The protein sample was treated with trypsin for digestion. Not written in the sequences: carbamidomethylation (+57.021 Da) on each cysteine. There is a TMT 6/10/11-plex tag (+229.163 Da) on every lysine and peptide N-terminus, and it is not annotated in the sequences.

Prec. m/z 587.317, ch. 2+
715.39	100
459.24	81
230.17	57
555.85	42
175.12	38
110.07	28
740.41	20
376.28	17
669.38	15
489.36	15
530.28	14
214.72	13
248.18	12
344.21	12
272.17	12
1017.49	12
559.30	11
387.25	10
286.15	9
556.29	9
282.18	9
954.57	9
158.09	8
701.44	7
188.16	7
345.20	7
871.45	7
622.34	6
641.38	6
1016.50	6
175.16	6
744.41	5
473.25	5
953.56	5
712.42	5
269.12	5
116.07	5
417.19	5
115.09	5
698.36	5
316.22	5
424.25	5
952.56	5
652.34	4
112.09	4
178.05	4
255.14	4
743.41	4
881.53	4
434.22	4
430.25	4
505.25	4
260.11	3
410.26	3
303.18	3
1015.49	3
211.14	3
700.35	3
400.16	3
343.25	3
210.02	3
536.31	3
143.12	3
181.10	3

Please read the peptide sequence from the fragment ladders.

Precursor m/z 587.317, charge 2+, neutral mass 1172.619 Da.

Reading from the C-terminal end, the y series starts at water plus a proton (19.018):
y1 175.12: +156.10 = R
y2 303.18: +128.06 = Q
y3 434.22: +131.04 = M
y4 505.25: +71.03 = A
y6 715.39: +210.14 = maybe L/I + P; order not shown
MH+ - last y ion: 458.24 = maybe D + N, after taking off the terminal +229.16; order not shown

Stepping through the b ions from the N-terminus, beginning from a proton (1.007):
b1 344.21: +343.20 = N with the terminal +229.16
b2 459.24: +115.03 = D
b3 556.29: +97.05 = P
b4 669.38: +113.09 = L/I
b5 740.41: +71.03 = A
b6 871.45: +131.04 = M
From the last b ion up to MH+ less water: 284.17 = maybe Q + R; order not shown

So the match is NDPLAMQR, and its mass works out to 1172.617 Da. These steps cannot tell L from I.

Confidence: secure, 99%
Peaks accounted for: 175.12 y1; 303.18 y2; 434.22 y3; 505.25 y4; 715.39 y6; 344.21 b1; 459.24 b2; 556.29 b3; 669.38 b4; 740.41 b5; 871.45 b6; 158.09 y1-NH3; 286.15 y2-NH3; 417.19 y3-NH3; 698.36 y6-NH3; 316.22 a1; 641.38 a4; 712.42 a5; 211.14 internal PL; 260.11 internal MQ; 282.18 internal PLA; 112.09 immonium R-NH3; 230.17 whole tag